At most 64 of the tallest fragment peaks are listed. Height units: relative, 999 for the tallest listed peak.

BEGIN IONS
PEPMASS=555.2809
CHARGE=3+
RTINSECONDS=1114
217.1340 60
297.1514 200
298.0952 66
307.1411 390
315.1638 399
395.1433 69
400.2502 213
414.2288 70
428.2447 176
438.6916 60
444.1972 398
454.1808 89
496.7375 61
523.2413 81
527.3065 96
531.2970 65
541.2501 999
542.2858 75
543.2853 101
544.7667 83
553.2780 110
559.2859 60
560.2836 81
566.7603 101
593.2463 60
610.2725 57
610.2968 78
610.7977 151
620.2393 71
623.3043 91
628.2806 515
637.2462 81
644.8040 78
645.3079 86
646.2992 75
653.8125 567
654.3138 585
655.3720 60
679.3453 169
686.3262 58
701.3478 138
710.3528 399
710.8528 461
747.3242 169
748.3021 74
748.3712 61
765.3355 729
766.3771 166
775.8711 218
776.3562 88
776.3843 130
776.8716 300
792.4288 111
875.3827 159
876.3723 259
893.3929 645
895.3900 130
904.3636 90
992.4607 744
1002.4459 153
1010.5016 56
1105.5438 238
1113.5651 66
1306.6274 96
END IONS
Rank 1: LMISNIVQHSPHC(cam)K (high, 99%)
Share of listed intensity explained: 78%
Neutral mass: 1662.821 Da
Order taken from the database: C13-K14
Fragment annotation:
| m/z | ion |
|---|---|
| 307.1411 | y2 |
| 444.1972 | y3 |
| 541.2501 | y4 |
| 628.2806 | y5 |
| 765.3355 | y6 |
| 893.3929 | y7 |
| 992.4607 | y8 |
| 496.7375 | y8 2+ |
| 1105.5438 | y9 |
| 553.2780 | y9 2+ |
| 610.2968 | y10 2+ |
| 1306.6274 | y11 |
| 653.8125 | y11 2+ |
| 710.3528 | y12 2+ |
| 775.8711 | y13 2+ |
| 559.2859 | b5 |
| 679.3453 | b12 2+ |
| 523.2413 | y4-H2O |
| 610.2725 | y5-H2O |
| 747.3242 | y6-H2O |
| 748.3021 | y6-NH3 |
| 875.3827 | y7-H2O |
| 876.3723 | y7-NH3 |
| 438.6916 | y7-NH3 2+ |
| 544.7667 | y9-NH3 2+ |
| 644.8040 | y11-H2O 2+ |
| 645.3079 | y11-NH3 2+ |
| 701.3478 | y12-H2O 2+ |
| 217.1340 | a2 |
| 297.1514 | internal ISN-H2O |
| 298.0952 | internal HC(cam) |
| 315.1638 | internal ISN |
| 395.1433 | internal PHC(cam) |
| 414.2288 | internal SNIV |
| 428.2447 | internal ISNI |
| 654.3138 | y11 2+ isotope |
| 710.8528 | y12 2+ isotope |

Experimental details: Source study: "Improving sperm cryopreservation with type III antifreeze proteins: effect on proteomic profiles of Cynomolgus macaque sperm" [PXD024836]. Sample details: organism: Macaca fascicularis; material: sperm. Cleaved with trypsin. The instrument was timsTOF Pro.